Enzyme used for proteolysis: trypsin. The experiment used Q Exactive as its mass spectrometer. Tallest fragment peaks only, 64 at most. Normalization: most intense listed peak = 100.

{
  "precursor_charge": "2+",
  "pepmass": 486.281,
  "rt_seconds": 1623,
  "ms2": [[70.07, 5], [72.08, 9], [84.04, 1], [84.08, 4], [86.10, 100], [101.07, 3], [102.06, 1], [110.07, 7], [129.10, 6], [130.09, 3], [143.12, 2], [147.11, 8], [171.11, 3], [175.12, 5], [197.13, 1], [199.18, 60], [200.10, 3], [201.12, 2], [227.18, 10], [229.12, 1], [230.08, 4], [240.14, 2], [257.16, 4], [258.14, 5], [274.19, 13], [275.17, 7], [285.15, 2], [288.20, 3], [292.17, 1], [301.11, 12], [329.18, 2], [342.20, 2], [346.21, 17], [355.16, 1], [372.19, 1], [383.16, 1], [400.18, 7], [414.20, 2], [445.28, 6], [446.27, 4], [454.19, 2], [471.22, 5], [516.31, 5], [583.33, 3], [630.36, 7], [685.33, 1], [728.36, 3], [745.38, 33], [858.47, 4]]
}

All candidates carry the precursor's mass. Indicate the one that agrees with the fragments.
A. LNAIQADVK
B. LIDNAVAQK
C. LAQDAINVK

LIDNAVAQK, listed as B. How many b and y ions does each candidate match? 2 for A, 10 for B and 2 for C.

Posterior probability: 0.99
Fragment ions:
| m/z | ion |
|---|---|
| 86.10 | L/I immonium |
| 199.18 | a2 |
| 745.38 | y7 |
| 346.21 | y3 |
| 301.11 | internal-DNA |
| 227.18 | b2 |
| 72.08 | V immonium |
| 147.11 | y1 |
| 630.36 | y6 |
| 275.17 | y2 |
| 400.18 | internal-DNAV |
| 445.28 | y4 |
| 129.10 | y1-H2O |
| 516.31 | y5 |
| 258.14 | y2-NH3 |
| 858.47 | y8 |
| 230.08 | internal-DN |
| 257.16 | y2-H2O |
| 84.08 | K-NH3 immonium |
| 728.36 | y7-NH3 |
| 130.09 | y1-NH3 |
| 101.07 | Q immonium |
| 171.11 | internal-AV |
| 200.10 | internal-AQ |
| 143.12 | internal-AV-CO |
| 342.20 | b3 |
| 285.15 | internal-NAV |
| 329.18 | y3-NH3 |
| 414.20 | internal-IDNA |
| 201.12 | internal-ID-CO |
| 84.04 | Q-NH3 immonium |
| 229.12 | internal-ID |